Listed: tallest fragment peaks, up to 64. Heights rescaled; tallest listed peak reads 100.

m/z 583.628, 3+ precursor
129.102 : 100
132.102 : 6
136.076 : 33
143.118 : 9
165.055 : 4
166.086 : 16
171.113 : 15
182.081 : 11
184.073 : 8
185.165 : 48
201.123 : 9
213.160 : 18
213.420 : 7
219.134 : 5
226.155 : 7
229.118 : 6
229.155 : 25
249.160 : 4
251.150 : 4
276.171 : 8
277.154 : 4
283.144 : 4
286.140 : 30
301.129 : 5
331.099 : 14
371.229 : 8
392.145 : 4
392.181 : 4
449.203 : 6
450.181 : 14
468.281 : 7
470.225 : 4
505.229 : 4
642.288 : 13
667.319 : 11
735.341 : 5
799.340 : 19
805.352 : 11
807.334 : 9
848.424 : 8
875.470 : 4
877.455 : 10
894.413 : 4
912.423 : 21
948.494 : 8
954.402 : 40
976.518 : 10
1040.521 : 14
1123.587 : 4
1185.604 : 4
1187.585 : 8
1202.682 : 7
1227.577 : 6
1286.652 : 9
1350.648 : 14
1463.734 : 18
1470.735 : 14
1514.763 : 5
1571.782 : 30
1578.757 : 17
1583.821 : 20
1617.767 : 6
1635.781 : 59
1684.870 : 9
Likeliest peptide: LGDIYFKLFRASGDM[Oxidation], 99%
Elemental formula: C80H121N19O23S | Calculated mass: 1747.8603 Da | Explained intensity: 44% | From protein: Cation-independent mannose-6-phosphate receptor (IGF2R, P11717) | Protein positions: 2150-2164 | Order taken from the database: F9-D14
Fragment annotation: imm. Y at 136.076; a2 at 143.118; b2 at 171.113; b3 at 286.140; int(DIY) at 392.181; int(GDIY) at 449.203; y11-NH3(2+) at 667.319; y7-CH4SO at 735.341; y7 at 799.340; y8-CH4SO at 848.424; y8-H2O at 894.413; y8 at 912.423; y9-CH4SO at 976.518; y9 at 1040.521; y10-CH4SO at 1123.587; y10 at 1187.585; y11-CH4SO at 1286.652; y11 at 1350.648; y12 at 1463.734; y13-CH4SO at 1514.763; y14-CH4SO at 1571.782; y13 at 1578.757; b14 at 1583.821; y14-H2O at 1617.767; y14 at 1635.781

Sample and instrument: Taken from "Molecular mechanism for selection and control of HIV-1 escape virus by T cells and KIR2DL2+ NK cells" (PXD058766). Species listed for the study: Homo sapiens and Human immunodeficiency virus 1. HLA class I-peptide complexes immunoprecipitated with W6/32 from infected cells, acid-eluted, RP-HPLC pre-fractionated into odd/even pools; nanoLC C18 60 min gradient, Q Exactive HF-X DDA, HCD. The peptides were not produced by a protease digestion step.